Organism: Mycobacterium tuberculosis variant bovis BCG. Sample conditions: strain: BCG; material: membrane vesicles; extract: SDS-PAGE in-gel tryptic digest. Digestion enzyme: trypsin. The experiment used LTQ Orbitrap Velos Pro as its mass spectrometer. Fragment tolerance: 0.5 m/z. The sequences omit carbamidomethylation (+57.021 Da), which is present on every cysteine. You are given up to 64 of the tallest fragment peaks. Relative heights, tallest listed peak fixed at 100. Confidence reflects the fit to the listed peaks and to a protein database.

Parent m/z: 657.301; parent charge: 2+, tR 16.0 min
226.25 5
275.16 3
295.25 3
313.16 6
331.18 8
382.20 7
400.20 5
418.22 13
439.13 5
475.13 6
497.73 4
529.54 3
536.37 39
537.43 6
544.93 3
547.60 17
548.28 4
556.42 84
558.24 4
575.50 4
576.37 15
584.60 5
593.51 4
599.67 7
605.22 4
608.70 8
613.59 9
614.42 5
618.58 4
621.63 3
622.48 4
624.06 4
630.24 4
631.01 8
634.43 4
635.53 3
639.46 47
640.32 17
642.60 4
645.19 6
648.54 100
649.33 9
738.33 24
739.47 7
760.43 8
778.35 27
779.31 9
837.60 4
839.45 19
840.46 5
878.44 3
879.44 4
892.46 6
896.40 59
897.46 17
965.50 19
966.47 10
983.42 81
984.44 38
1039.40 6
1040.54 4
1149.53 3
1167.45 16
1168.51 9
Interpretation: SDKSGTSDNFQK, probability 99%
Modified residues: none; Molecular formula: C53H84N16O23; Calculated monoisotopic mass: 1312.5895 Da; Cleavages seen: 9 of 11; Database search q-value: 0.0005; Protein match: Phosphate-binding protein PstS 2 (pstS2, P9WGT9); Residues: 188-199; Taxon: Mycobacterium tuberculosis; Precursor neutral mass: 1312.587 Da
Ions assigned: y2 (275.16); y4 (536.37); y6 (738.33); y7 (839.45); y8 (896.40); y9 (983.42); y10(2+) (556.42); b3 (331.18); b4 (418.22); b5 (475.13); b6 (576.37); b8 (778.35); b9 (892.46); b10 (1039.40); b11 (1167.45); y8-H2O (878.44); y8-NH3 (879.44); y9-H2O (965.50); b3-H2O (313.16); b4-H2O (400.20); b6-H2O (558.24); b8-H2O (760.43); b11-H2O (1149.53); a6 (548.28); precursor-H2O(2+) (648.54); y4 M+1 (537.43); y6 M+1 (739.47); b8 M+1 (779.31); y7 M+1 (840.46); y8 M+1 (897.46); y9 M+1 (984.44); b10 M+1 (1040.54); b11 M+1 (1168.51)